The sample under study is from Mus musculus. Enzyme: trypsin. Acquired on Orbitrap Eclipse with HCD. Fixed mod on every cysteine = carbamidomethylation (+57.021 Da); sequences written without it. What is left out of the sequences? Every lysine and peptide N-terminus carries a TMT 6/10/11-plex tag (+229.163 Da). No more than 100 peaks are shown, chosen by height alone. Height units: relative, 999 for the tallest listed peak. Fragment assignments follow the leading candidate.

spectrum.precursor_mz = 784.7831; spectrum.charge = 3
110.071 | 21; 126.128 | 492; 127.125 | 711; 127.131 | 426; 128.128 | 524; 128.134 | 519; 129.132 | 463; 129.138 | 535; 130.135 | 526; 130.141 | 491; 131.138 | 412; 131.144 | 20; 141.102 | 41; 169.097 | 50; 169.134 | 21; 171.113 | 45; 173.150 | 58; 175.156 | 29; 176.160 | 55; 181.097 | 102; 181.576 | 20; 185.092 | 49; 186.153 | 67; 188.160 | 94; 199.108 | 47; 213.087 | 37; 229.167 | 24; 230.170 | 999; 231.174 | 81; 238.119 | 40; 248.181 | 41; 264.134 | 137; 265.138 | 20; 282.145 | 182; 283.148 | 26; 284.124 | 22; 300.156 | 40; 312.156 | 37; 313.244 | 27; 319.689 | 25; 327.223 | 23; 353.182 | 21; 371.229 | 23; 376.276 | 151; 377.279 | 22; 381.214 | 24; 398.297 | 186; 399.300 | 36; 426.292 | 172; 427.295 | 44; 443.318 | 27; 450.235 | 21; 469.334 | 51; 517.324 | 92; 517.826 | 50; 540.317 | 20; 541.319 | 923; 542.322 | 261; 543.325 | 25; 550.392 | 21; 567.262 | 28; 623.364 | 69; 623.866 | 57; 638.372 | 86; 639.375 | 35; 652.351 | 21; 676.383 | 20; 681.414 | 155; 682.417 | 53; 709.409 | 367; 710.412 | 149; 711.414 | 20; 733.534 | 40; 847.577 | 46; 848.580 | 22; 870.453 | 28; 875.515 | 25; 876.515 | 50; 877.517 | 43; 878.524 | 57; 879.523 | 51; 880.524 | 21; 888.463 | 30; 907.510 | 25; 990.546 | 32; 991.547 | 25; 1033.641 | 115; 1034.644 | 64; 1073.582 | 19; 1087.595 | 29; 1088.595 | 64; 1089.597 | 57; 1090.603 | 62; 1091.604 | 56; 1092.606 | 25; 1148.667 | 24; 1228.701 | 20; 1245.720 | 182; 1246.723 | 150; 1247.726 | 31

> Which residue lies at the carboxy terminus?
K, that is, lysine.

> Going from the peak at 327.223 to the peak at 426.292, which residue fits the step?
Subtraction gives 99.069, which matches the residue mass of valine (V) (99.068).

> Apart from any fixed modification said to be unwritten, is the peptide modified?
None.

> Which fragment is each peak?
* 376.276 = y_1
* 733.534 = y_2
* 847.577 = y_3
* 1033.641 = y_5
* 517.324 = y_5++
* 1148.667 = y_6
* 1245.720 = y_7
* 623.364 = y_7++
* 327.223 = b_1
* 426.292 = b_2
* 541.319 = b_3
* 638.372 = b_4
* 709.409 = b_5
* 907.510 = b_7
* 1228.701 = y_7-NH3
* 990.546 = b_8-H2O
* 398.297 = a_2
* 681.414 = a_5
* 141.102 = internal PA-CO
* 169.097 = internal PA
* 171.113 = internal PT-CO
* 181.097 = internal PT-H2O
* 185.092 = internal DP-CO
* 199.108 = internal PT
* 213.087 = internal DP
* 282.145 = internal PTT-H2O
* 284.124 = internal DPA
* 300.156 = internal PTT
* 312.156 = internal VDP
* 870.453 = internal PDGENK
* 230.170 = cleaved tag
* 126.128 = tag reporter
* 127.125 = tag reporter
* 127.131 = tag reporter
* 128.128 = tag reporter
* 128.134 = tag reporter
* 129.132 = tag reporter
* 129.138 = tag reporter
* 130.135 = tag reporter
* 130.141 = tag reporter
* 131.138 = tag reporter
* 131.144 = tag reporter
* 231.174 = cleaved tag isotope
* 283.148 = internal PTT-H2O isotope
* 377.279 = y_1 isotope
* 399.300 = a_2 isotope
* 427.295 = b_2 isotope
* 517.826 = y_5++ isotope
* 542.322 = b_3 isotope
* 543.325 = b_3 2nd isotope
* 623.866 = y_7++ isotope
* 639.375 = b_4 isotope
* 682.417 = a_5 isotope
* 710.412 = b_5 isotope
* 711.414 = b_5 2nd isotope
* 848.580 = y_3 isotope
* 991.547 = b_8-H2O isotope
* 1034.644 = y_5 isotope
* 1246.723 = y_7 isotope
* 1247.726 = y_7 2nd isotope

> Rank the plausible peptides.
PVDPAPTTVPDGENKK
Match probability: 0.99
Alternatives: none in contention

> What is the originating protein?
Thioredoxin-related transmembrane protein 2 (Tmx2, Q9D710), residues 278 to 293.

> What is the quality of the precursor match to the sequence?
Compared with the calculated m/z (784.7841), the error amounts to -1.3 ppm.